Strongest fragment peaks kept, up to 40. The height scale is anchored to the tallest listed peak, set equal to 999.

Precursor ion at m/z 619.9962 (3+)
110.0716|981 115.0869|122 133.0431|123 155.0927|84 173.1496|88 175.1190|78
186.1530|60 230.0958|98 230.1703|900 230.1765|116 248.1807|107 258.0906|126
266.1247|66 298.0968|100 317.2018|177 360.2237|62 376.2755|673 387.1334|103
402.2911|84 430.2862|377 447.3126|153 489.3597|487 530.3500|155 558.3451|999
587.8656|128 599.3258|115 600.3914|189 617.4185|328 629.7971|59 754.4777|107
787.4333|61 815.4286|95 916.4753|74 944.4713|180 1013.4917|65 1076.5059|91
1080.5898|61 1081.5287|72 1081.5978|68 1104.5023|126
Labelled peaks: 376.28: y1+, 489.36: y2+, 617.42: y3+, 754.48: y4+, 317.20: b1+, 430.29: b2+, 558.35: b3+, 815.43: b5+, 944.47: b6+, 1104.50: b7+, 600.39: y3-NH3+, 402.29: a2+, 530.35: a3+, 787.43: a5+, 916.48: a6+, 1076.51: a7+, 230.10: PC(cam)-CO internal, 258.09: PC(cam) internal, 266.12: HQ internal, 298.10: C(cam)H internal, 387.13: PC(cam)E internal, 110.07: imm. H, 133.04: imm. C(cam), 230.17: tag ion
Suggested sequence: (tmt)-SLQPC(cam)EC(cam)HQIK(tmt) - firm, 99%
Modified residues: a TMT 6/10/11-plex tag on the N-terminus, carbamidomethylation on C5, carbamidomethylation on C7 and a TMT 6/10/11-plex tag on K11
Calculated mass: 1856.9643 Da
Mass error: +1.3 ppm
Explained intensity: 82%
Backbone bonds with an ion: 9 of 10
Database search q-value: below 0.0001
Species: Homo sapiens
Measured neutral mass: 1856.967 Da
Order not shown by the fragments: P4-C5

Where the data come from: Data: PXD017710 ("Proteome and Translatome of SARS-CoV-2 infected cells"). Origin (species): Homo sapiens. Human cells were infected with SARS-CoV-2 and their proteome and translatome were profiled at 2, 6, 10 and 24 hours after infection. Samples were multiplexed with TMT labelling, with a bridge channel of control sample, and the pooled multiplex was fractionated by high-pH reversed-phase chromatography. Sample details: run type: fraction series; material: cells; fraction: 4. Enzyme: trypsin. Acquisition: HCD on Q Exactive HF.